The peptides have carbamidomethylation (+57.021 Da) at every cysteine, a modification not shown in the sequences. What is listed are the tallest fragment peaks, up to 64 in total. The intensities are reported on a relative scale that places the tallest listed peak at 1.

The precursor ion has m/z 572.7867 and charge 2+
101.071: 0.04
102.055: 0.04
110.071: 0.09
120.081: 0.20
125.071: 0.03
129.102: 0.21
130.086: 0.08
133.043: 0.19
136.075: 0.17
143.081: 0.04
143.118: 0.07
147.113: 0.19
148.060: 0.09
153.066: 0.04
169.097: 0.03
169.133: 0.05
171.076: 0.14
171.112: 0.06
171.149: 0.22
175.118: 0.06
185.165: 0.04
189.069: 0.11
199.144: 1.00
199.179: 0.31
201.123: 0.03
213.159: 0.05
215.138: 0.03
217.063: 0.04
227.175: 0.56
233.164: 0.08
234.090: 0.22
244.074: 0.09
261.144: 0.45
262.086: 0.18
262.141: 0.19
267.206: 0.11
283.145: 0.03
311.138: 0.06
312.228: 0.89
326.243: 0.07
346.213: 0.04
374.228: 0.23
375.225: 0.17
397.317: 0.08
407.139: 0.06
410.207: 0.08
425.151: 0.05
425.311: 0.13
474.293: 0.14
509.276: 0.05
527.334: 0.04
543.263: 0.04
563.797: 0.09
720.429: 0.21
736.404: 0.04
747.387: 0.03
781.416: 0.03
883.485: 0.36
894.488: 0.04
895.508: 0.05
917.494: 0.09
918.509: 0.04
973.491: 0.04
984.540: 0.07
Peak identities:
  120.08 Imm-F
  129.10 y1-H2O
  130.09 y1-NH3
  133.04 a1
  136.08 Imm-Y
  147.11 y1
  234.09 a2
  244.07 b2-H2O
  262.09 b2
  262.14 y2
  312.23 VVI internal
  346.21 FVV internal
  375.23 y3
  407.14 b3-H2O
  410.21 YFV internal
  425.15 b3
  474.29 y4
  509.28 YFVV internal
  720.43 y6
  883.49 y7
  984.54 y8
Proposed sequence: CTYFVVIDK
P(correct): 99%
Mods: only the fixed ones; Formula: C53H81N11O15S; Theoretical neutral mass: 1143.5634 Da; Explained intensity: 44%; Bond coverage: 7 of 8; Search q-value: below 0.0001

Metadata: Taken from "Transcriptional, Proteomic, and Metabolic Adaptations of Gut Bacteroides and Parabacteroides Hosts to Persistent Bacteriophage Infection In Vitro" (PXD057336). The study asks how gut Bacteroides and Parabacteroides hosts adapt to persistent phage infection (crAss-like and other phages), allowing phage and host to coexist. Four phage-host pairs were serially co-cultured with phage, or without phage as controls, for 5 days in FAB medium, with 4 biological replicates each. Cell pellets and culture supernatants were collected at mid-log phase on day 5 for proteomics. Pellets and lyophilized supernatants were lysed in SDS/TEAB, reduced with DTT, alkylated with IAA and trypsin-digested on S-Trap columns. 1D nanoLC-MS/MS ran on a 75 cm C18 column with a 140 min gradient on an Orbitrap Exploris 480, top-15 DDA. The sample was digested using trypsin. Instrument: Orbitrap Exploris 480 (fragmentation by HCD).